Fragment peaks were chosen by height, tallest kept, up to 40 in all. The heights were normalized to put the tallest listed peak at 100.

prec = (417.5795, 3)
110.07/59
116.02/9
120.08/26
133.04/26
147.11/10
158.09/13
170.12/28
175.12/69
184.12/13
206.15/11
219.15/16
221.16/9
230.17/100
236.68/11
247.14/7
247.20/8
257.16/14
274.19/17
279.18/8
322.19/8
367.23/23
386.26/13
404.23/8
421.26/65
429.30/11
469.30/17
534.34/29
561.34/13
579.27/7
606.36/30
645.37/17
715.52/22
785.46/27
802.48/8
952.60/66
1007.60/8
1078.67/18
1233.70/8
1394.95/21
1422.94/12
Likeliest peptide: [+229.1629]-KAC[+57.0215]QIFVR (good); alternatively K[+229.1629]AC[+57.0215]QIFVR (speculative)
The site of the modification is ambiguous.
Chemical formula: C53[13C]4H96N15[15N]O13S
Theoretical neutral mass: 1249.7168 Da
Error: -0.1 ppm
Matched intensity: 47%
Protein match: Heterogeneous nuclear ribonucleoprotein M (HNRNPM, P52272)
Protein's organism: Homo sapiens
Measured neutral mass: 1249.717 Da
Fragment assignments, taking the likeliest candidate: [(120.08, "imm F"), (133.04, "imm C(cam)"), (158.09, "y1-NH3"), (175.12, "y1"), (206.15, "b2-H2O++"), (230.17, "cleaved tag"), (257.16, "y2-NH3"), (274.19, "y2"), (404.23, "y3-NH3"), (421.26, "y3"), (429.30, "b2"), (534.34, "y4"), (561.34, "a3"), (645.37, "y5-NH3")]

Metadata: The sample comes from Homo sapiens. Sample details: strain: iPSC line with NKX2-1 GFP and SFTPC tdTomato reporters; material: iPSC-derived alveolar epithelial type 2 cells; genotype: doxycycline-inducible KRAS G12D in AAVS1; extract: whole proteome; tmt mix: doxycycline vs vehicle. The digestion used trypsin. Mass spectrometer used: Q Exactive HF-X. Charge deconvolution was applied to those fragments whose charge was readable.